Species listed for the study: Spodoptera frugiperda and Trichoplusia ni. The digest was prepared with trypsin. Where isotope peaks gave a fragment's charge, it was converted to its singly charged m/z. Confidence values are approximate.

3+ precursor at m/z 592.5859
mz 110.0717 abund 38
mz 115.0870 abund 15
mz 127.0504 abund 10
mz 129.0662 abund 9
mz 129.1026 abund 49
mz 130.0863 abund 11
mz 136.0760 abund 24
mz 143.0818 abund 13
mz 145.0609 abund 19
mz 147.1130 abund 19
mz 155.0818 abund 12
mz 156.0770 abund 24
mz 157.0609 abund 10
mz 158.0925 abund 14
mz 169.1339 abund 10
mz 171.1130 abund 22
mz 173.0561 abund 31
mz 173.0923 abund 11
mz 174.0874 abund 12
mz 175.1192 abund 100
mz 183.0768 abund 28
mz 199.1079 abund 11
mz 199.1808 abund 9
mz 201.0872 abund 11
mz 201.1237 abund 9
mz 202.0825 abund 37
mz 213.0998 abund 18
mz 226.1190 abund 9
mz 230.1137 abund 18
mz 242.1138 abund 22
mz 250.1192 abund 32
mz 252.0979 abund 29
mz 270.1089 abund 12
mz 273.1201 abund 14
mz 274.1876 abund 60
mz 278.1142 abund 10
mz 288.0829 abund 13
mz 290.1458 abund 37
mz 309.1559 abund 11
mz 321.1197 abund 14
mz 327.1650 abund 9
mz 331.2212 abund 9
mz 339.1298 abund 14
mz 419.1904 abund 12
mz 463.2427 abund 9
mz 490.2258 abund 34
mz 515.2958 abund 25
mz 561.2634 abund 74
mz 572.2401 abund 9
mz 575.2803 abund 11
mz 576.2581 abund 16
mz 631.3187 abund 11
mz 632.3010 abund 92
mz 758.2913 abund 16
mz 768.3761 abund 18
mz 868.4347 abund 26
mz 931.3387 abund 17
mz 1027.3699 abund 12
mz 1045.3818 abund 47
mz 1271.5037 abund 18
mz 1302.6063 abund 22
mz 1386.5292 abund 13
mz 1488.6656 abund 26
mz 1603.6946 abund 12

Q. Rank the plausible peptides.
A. DGDGEGREDNVAAAEDR
Chance of being right: 99%

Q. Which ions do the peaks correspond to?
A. 115.09 is AA-CO internal, 143.08 is AA internal, 145.06 is a2, 158.09 is y1-NH3, 171.11 is VA internal, 173.06 is b2, 173.09 is AE-CO internal, 175.12 is y1, 183.08 is AE-H2O internal, 201.09 is AE internal, 273.12 is y2-NH3, 288.08 is b3, 290.15 is y2, 419.19 is y3, 490.23 is y4, 561.26 is y5, 632.30 is y6, 931.34 is b9, 1027.37 is b10-H2O, 1045.38 is b10, 1302.61 is y12, 1488.67 is y14, 1603.69 is y15

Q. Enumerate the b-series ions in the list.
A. b2, b3, b9 and b10.

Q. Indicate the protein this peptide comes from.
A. E3 ubiquitin-protein ligase (LOC118262701, A0A9R0DUG3, Spodoptera frugiperda), residues 1432 to 1448 (shared; other genes: 1).